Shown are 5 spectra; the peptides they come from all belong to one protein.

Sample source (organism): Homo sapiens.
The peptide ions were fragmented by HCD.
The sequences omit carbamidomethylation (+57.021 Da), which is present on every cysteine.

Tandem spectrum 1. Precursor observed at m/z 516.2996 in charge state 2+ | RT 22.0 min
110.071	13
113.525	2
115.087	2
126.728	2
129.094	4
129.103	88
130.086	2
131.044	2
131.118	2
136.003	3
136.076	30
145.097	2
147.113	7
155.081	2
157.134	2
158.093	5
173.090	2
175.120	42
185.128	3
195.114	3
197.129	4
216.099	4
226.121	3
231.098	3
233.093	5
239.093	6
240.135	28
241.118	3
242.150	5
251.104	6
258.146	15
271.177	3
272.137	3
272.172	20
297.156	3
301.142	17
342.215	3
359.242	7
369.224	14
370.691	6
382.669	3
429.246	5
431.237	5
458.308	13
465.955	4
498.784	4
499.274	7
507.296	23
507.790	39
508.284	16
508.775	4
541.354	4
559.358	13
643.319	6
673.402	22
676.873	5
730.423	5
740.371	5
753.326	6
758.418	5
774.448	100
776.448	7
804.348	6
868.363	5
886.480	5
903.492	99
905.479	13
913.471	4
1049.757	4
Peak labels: {"y1": 175.120, "y3": 359.242, "y4": 458.308, "y5": 559.358, "y6": 673.402, "y7": 774.448, "y8": 903.492, "b2": 258.146, "b8 2+": 429.246, "y1-NH3": 158.093, "y3-NH3": 342.215, "y5-H2O 2+": 271.177, "b2-H2O": 240.135, "b2-NH3": 241.118, "precursor-H2O 2+": 507.296, "precursor-NH3 2+": 507.790, "int(LA-CO)": 157.134, "int(LA)": 185.128, "int(TN)": 216.099, "int(ET)": 231.098}
Interpretation: KETNTVLAR
How sure: 98%
Other possibilities: none

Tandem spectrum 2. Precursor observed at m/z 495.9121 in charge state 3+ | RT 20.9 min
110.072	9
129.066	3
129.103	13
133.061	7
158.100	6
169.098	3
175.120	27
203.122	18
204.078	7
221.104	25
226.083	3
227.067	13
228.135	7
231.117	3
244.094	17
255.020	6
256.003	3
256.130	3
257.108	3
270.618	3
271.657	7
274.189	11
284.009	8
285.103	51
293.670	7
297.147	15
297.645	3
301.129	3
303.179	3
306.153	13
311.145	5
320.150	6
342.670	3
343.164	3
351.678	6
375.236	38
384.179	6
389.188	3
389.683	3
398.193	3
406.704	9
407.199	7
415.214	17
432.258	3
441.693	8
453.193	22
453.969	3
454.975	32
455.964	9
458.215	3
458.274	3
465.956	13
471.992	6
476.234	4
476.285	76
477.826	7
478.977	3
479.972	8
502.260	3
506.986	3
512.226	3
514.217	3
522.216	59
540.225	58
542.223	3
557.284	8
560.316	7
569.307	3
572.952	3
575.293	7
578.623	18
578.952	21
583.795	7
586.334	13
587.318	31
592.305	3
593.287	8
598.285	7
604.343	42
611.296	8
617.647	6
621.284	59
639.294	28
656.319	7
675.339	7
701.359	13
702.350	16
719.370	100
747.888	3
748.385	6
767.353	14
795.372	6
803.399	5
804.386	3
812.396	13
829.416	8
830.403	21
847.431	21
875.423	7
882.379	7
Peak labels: {"y1": 175.120, "y2": 274.189, "y3": 375.236, "y4": 476.285, "y5": 604.343, "y6": 719.370, "y7": 847.431, "b2": 285.103, "b4": 453.193, "b5": 540.225, "b5 2+": 270.618, "b6": 639.294, "b6 2+": 320.150, "b7": 767.353, "b7 2+": 384.179, "b8": 882.379, "b8 2+": 441.693, "y4-H2O": 458.274, "y5-H2O": 586.334, "y5-NH3": 587.318, "y5-H2O 2+": 293.670, "y6-H2O": 701.359, "y6-NH3": 702.350, "y6-NH3 2+": 351.678, "y7-H2O": 829.416, "y7-NH3": 830.403, "y7-H2O 2+": 415.214, "y11-H2O 2+": 592.305, "b2-CH4SO": 221.104, "b5-H2O": 522.216, "b6-CH4SO": 575.293, "b6-H2O": 621.284, "b6-H2O 2+": 311.145, "a2": 257.108, "a6": 611.296, "int(PA)": 169.098, "int(VQ)": 228.135, "int(QD)": 244.094, "int(PAS)": 256.130, "int(VQD)": 343.164, "int(PASVQD)": 598.285, "immonium H": 110.072}
Interpretation: M[Oxidation]HPASVQDQTTVR
How sure: 99%
Other possibilities: none

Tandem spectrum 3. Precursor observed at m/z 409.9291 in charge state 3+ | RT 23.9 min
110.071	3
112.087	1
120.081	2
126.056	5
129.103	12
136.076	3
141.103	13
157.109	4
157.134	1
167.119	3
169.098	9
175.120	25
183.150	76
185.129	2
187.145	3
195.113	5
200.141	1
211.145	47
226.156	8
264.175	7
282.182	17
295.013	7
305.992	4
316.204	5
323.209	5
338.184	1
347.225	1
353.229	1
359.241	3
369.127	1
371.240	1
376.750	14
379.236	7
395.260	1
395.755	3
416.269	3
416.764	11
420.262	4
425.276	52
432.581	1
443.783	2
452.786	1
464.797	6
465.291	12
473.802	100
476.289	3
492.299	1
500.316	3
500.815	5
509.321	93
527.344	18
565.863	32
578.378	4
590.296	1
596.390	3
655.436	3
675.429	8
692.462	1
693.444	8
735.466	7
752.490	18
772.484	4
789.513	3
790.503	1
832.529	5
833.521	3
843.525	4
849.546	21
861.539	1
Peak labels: {"y1": 175.120, "y4": 527.344, "y4 2+": 264.175, "y5": 655.436, "y6": 752.490, "y6 2+": 376.750, "y7": 849.546, "y7 2+": 425.276, "y8 2+": 473.802, "y8 3+": 316.204, "y9 2+": 509.321, "y10 2+": 565.863, "b2": 211.145, "b3": 282.182, "b4": 379.236, "b5": 476.289, "y1-H2O": 157.109, "y6-NH3": 735.466, "y7-NH3 2+": 416.764, "y8-NH3 2+": 465.291, "a2": 183.150, "int(AP-CO)": 141.103, "int(LA-CO)": 157.134, "int(PP-CO)": 167.119, "int(AP)": 169.098, "int(LA)": 185.129, "int(PP)": 195.113, "int(PK)": 226.156, "int(PPK)": 323.209, "int(PVR)": 353.229, "int(PPPK)": 420.262, "int(PKPVR)": 578.378, "int(PPKPVR)": 675.429, "immonium R-NH3": 112.087}
Interpretation: PLAPPPKPVRR
How sure: 99%
Other possibilities: none

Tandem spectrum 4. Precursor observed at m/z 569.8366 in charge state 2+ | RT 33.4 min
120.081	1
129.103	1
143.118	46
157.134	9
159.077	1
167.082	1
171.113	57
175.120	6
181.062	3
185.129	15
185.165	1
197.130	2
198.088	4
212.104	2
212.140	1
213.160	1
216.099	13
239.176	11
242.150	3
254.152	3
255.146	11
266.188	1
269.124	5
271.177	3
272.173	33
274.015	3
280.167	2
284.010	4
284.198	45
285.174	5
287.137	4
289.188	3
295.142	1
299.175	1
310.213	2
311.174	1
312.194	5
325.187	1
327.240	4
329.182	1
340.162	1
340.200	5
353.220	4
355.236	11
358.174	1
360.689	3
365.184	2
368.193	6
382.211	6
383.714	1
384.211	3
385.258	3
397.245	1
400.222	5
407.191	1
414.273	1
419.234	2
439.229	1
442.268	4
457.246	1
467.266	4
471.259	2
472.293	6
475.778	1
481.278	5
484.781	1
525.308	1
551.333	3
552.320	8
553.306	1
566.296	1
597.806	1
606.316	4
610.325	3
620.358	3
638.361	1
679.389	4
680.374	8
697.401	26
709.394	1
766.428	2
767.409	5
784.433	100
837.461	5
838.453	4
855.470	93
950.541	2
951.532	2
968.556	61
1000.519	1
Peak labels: {"y1": 175.120, "y2": 272.173, "y3": 385.258, "y4": 472.293, "y5 2+": 285.174, "y6": 697.401, "y7": 784.433, "y8": 855.470, "y9": 968.556, "y9 2+": 484.781, "b2": 171.113, "b3": 284.198, "b4": 355.236, "b5": 442.268, "y2-NH3": 255.146, "y5-H2O": 551.333, "y6-H2O": 679.389, "y6-NH3": 680.374, "y6-H2O 2+": 340.200, "y7-H2O": 766.428, "y7-NH3": 767.409, "y7-H2O 2+": 383.714, "y7-NH3 2+": 384.211, "y8-H2O": 837.461, "y8-H2O 2+": 419.234, "y9-H2O": 950.541, "y9-NH3": 951.532, "y9-H2O 2+": 475.778, "y10-H2O 2+": 525.308, "b3-H2O": 266.188, "b6-H2O": 552.320, "b6-NH3": 553.306, "a2": 143.118, "a4": 327.240, "a5": 414.273, "int(LA-CO)": 157.134, "int(AS)": 159.077, "int(LA)": 185.129, "int(VL-CO)": 185.165, "int(SQ-H2O)": 198.088, "int(VL)": 213.160, "int(SQ)": 216.099, "int(ASQ-H2O)": 269.124, "int(ASQ)": 287.137, "int(LASQ)": 400.222}
Interpretation: AVLASQPSIPR
How sure: 99%
Other possibilities: none

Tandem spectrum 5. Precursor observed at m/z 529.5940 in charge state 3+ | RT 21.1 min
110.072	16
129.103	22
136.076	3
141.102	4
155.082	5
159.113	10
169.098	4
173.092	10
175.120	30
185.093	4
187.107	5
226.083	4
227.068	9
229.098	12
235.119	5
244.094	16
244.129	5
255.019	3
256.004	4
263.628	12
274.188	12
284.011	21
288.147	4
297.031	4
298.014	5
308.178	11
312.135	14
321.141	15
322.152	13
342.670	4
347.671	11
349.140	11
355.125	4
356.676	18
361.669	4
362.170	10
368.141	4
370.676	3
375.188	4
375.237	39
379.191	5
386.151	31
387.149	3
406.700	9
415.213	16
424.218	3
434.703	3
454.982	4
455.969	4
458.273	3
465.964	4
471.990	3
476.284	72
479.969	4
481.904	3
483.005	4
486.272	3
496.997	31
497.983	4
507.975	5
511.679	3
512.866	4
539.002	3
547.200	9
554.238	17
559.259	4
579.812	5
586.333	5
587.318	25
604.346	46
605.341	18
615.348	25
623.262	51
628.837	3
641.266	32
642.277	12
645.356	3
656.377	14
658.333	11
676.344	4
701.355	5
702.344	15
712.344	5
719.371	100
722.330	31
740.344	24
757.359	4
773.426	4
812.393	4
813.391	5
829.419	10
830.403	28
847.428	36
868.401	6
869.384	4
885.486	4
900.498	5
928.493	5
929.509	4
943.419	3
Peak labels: {"y1": 175.120, "y2": 274.188, "y3": 375.237, "y4": 476.284, "y5": 604.346, "y6": 719.371, "y7": 847.428, "y7 2+": 424.218, "b3": 386.151, "b5": 554.238, "b6": 641.266, "b6 2+": 321.141, "b7": 740.344, "b7 2+": 370.676, "b8": 868.401, "b8 2+": 434.703, "y4-H2O": 458.273, "y5-H2O": 586.333, "y5-NH3": 587.318, "y6-H2O": 701.355, "y6-NH3": 702.344, "y7-H2O": 829.419, "y7-NH3": 830.403, "y7-H2O 2+": 415.213, "y8-H2O": 928.493, "b2-CH4SO": 185.093, "b3-CH4SO": 322.152, "b3-H2O": 368.141, "b6-H2O": 623.262, "b6-H2O 2+": 312.135, "b7-CH4SO": 676.344, "b7-H2O": 722.330, "b7-H2O 2+": 361.669, "a7": 712.344, "int(PA-CO)": 141.102, "int(SV-CO)": 159.113, "int(PA)": 169.098, "int(SV)": 187.107, "int(HP)": 235.119, "int(QD)": 244.094, "immonium H": 110.072}
Interpretation: TM[Oxidation]HPASVQDQTTVR
How sure: 99%
Other possibilities: none

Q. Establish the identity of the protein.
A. RalBP1-associated Eps domain-containing protein 1 (REPS1, Q96D71).

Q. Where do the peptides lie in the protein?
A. TMHPASVQDQTTVR (244-257), MHPASVQDQTTVR (245-257), PLAPPPKPVRR (695-705), AVLASQPSIPR (729-739), KETNTVLAR (756-764).

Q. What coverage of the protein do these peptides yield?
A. They account for 45 of the protein's 796 residues (6%).